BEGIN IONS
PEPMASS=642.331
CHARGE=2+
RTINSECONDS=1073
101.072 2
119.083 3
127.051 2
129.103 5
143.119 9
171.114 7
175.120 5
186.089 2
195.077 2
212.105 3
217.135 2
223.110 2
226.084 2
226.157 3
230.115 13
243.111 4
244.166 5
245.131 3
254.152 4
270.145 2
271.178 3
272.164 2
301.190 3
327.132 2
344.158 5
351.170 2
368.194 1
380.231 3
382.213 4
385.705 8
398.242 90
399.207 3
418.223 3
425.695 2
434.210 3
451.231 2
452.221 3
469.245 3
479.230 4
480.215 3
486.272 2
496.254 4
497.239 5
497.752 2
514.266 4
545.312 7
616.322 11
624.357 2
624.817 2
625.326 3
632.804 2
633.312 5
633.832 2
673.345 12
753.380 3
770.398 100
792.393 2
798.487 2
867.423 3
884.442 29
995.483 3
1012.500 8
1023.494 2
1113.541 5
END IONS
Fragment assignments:
175.120	y1 +R
418.223	y3 +GW
616.322	y5 +PT
673.345	y6 +G
770.398	y7 +P
385.705	y7 2+
884.442	y8 +N
1012.500	y9 +Q
1113.541	y10 +T
171.114	b2 +GL
272.164	b3 +T
514.266	b5 +QN
753.380	y7-NH3
867.423	y8-NH3
434.210	y8-NH3 2+
995.483	y9-NH3
497.752	y9-H2O 2+
254.152	b3-H2O
382.213	b4-H2O
496.254	b5-H2O
497.239	b5-NH3
143.119	a2
244.166	a3
486.272	a5
212.105	NP internal
230.115	TQ internal
243.111	QN internal
344.158	TQN internal
101.072	Q immonium
Ranking:
1. GLTQNPGPTGWR | 99%
Modifications: none; Elemental formula: C56H86N18O17; Theoretical neutral mass: 1282.6418 Da; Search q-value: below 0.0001; Protein match: ABC transporter periplasmic binding domain protein (DEACI_0588, A0A8S0WE90); Species: Acididesulfobacillus acetoxydans

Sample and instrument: The sample material stems from Acididesulfobacillus acetoxydans. Conditions of this sample: strain: DSM 29876; material: cells; medium: anoxic basal medium with glycerol and yeast extract; time: mid-exponential phase; treatment: nitrate as electron acceptor (20 mM nitrate). Digestion enzyme: trypsin. MS/MS on Orbitrap Exploris 480, fragmentation by HCD.